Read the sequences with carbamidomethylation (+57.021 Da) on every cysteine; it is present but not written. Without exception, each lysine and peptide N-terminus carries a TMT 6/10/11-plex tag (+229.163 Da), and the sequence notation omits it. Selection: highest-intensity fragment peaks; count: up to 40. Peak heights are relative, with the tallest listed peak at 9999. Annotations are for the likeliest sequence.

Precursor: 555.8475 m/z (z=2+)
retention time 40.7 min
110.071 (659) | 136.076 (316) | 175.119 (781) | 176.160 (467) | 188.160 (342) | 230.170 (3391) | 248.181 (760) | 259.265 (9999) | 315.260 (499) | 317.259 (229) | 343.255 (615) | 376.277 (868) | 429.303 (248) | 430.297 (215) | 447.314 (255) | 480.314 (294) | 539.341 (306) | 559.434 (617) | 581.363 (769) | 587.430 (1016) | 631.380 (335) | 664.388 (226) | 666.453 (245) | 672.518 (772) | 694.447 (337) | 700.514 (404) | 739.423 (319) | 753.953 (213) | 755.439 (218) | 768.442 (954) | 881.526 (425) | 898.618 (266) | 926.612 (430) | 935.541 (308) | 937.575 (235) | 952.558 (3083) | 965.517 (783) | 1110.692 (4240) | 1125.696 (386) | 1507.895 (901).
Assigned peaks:
175.119	y1+ +R
631.380	y5+
768.442	y6+ +H
343.255	b1+ +L
480.314	b2+ +H
581.363	b3+ +T
694.447	b4+ +I
315.260	a1+
666.453	a4+
1110.692	parent+
110.071	immonium H
230.170	tag ion
Top candidate: LHTILER (confidence 90%)
Elemental formula: C47[13C]4H88N13[15N]O13; Theoretical neutral mass: 1109.6760 Da; Precursor mass error: +4.0 ppm; Matched intensity: 35%; Bonds covered: 5 of 6; Species: Bacillus subtilis; Neutral mass: 1109.680 Da; Order taken from the database: L5-E6

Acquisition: Species sampled: Bacillus subtilis PY79. Conditions of this sample: strain: PY79; material: mature spores; extract: high pH reversed-phase peptide fraction; fraction: 5. The digest was prepared with trypsin. Instrument = Orbitrap Fusion.